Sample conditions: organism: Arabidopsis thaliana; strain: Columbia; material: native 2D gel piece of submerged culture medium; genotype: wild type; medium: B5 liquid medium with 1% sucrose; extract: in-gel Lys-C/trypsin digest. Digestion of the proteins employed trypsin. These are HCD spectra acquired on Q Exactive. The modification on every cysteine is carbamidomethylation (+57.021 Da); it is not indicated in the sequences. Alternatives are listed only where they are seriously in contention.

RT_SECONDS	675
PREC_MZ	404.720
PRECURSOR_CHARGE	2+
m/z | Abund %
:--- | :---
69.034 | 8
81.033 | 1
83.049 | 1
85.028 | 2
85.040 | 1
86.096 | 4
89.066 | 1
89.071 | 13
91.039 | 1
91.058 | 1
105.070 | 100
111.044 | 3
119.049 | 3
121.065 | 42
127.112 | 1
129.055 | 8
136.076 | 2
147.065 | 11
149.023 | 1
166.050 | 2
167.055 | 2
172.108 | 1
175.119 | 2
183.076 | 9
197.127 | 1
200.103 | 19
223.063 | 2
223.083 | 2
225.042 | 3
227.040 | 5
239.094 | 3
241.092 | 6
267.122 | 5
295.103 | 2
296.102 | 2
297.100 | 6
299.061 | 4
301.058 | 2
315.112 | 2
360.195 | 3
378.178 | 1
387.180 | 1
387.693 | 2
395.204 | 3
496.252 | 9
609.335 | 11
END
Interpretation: QALYTGR (confidence 85%); alternatively other (confidence 15%)
Molecular formula: C35H57N11O11
Calculated monoisotopic mass: 807.4239 Da
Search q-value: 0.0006
Order taken from the database: Q1-A2, Y4-G6
Fragment assignments: 200.103 -> b2, 609.335 -> y5, 183.076 -> b2-NH3, 496.252 -> y4, 86.096 -> imm L/I, 175.119 -> y1, 136.076 -> imm Y, 172.108 -> a2